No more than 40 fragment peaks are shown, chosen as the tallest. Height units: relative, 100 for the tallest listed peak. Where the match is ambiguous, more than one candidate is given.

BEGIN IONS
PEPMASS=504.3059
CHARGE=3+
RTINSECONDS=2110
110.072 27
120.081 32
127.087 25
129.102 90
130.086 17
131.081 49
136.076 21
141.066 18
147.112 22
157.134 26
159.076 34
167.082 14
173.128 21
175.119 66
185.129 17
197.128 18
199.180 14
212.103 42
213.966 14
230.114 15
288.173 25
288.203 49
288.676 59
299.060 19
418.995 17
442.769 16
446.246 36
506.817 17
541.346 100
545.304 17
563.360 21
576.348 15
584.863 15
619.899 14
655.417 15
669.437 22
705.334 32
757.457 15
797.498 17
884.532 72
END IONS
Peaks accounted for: {"y(1) +R": 175.12, "y(5)": 541.35, "y(6) +K": 669.44, "y(7) +Q": 797.50, "y(8) +S": 884.53, "y(8)(2+)": 442.77, "y(10)(2+) +LK[Carbamyl]": 584.86, "b(2) +AS": 159.08, "b(3) +A": 230.11, "y(10)-NH3(2+)": 576.35, "b(2)-H2O": 141.07, "b(3)-H2O": 212.10, "a(2)": 131.08, "int AL-CO": 157.13, "int AL": 185.13, "int PV": 197.13}
Assignment: ASALLK[Carbamyl]SQKPVAVR (confidence 0.70) / something else (confidence 0.30)
Precursor neutral mass: 1509.896 Da

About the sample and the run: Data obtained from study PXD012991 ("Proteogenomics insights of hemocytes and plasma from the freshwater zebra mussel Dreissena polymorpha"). Species: Dreissena polymorpha. enzyme=trypsin. Instrument for these spectra: Q Exactive.